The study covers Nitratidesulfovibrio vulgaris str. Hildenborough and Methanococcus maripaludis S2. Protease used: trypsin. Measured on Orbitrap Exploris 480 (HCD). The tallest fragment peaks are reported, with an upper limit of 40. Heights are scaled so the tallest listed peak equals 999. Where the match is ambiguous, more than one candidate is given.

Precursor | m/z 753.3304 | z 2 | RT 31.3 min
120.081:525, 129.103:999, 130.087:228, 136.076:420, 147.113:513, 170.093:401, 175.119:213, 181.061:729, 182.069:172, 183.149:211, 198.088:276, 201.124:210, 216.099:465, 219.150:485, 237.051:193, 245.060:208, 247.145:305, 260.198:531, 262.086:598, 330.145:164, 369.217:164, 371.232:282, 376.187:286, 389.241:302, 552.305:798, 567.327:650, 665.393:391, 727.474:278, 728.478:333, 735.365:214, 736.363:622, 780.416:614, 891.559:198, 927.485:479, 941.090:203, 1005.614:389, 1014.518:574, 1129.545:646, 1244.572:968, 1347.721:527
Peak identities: 147.113 = y1 +K, 260.198 = y2 +I, 389.241 = y3 +E, 552.305 = y4 +Y, 665.393 = y5 +I, 780.416 = y6 +D, 927.485 = y7 +F, 1014.518 = y8 +S, 1129.545 = y9 +D, 1244.572 = y10 +D, 262.086 = b2 +NM(ox), 129.103 = y1-H2O, 130.087 = y1-NH3, 371.232 = y3-H2O, 198.088 = b2-CH4SO, 245.060 = b2-NH3, 376.187 = FDI internal, 120.081 = F immonium, 136.076 = Y immonium
Candidate sequences:
1. NM(ox)DDSFDIYEIK	confident, 99%
Modifications: oxidation on M2 | Precursor mass error: +4.7 ppm | Intensity explained: 57% | Backbone bonds with an ion: 10 of 11 | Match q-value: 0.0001 | Order not fixed by the main ion series: N1-M2